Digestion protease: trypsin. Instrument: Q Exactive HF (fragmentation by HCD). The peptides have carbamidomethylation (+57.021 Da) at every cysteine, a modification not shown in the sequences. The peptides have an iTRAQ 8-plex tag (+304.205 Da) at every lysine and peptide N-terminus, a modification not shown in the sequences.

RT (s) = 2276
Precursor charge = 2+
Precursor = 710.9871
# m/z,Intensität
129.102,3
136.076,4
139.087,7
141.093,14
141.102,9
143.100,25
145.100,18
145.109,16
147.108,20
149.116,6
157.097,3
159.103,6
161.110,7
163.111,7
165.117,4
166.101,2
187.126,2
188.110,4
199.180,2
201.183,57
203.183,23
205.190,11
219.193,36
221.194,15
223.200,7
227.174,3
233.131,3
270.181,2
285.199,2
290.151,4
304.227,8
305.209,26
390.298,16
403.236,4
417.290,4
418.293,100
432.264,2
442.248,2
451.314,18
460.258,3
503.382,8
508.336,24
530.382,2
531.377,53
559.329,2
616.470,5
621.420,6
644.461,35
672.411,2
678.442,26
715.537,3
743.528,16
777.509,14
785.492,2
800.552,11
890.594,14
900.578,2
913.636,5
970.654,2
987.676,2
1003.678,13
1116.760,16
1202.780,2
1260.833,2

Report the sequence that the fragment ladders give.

Charge 2+ and m/z 710.9871 put the neutral mass of the precursor at 1419.960 Da.

Stepping through the y ions from the C-terminus, beginning from water plus a proton (19.018):
y1 451.314: +432.296 = K(+304.21)
y2 508.336: +57.022 = G
y3 621.420: +113.084 = L/I
y4 678.442: +57.022 = G
y5 777.509: +99.067 = V
y6 890.594: +113.085 = L/I
y7 1003.678: +113.084 = L/I
End of the y ladder to MH+: 417.29 = L/I with the terminal +304.21

Start at 1.007 (a proton) and follow the b series from the N-terminus:
b1 418.293: +417.286 = L/I with the terminal +304.21
b2 531.377: +113.084 = L/I
b3 644.461: +113.084 = L/I
b4 743.528: +99.067 = V
b5 800.552: +57.024 = G
b6 913.636: +113.084 = L/I
b7 970.654: +57.018 = G
Last b ion to whole peptide (MH+, less water): 432.30 = K(+304.21)

Peptide: LILVGLGK | calculated mass: 1419.964 Da. Note that the steps do not separate L from I.

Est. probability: 99%
Annotated peaks:
mz,ion
451.314,y1
508.336,y2
621.420,y3
678.442,y4
777.509,y5
890.594,y6
1003.678,y7
418.293,b1
531.377,b2
644.461,b3
743.528,b4
800.552,b5
913.636,b6
970.654,b7
390.298,a1
503.382,a2
616.470,a3
715.537,a4
129.102,int VG-28
157.097,int VG
199.180,int IL-28
227.174,int IL
270.181,int LVG
305.209,intact tag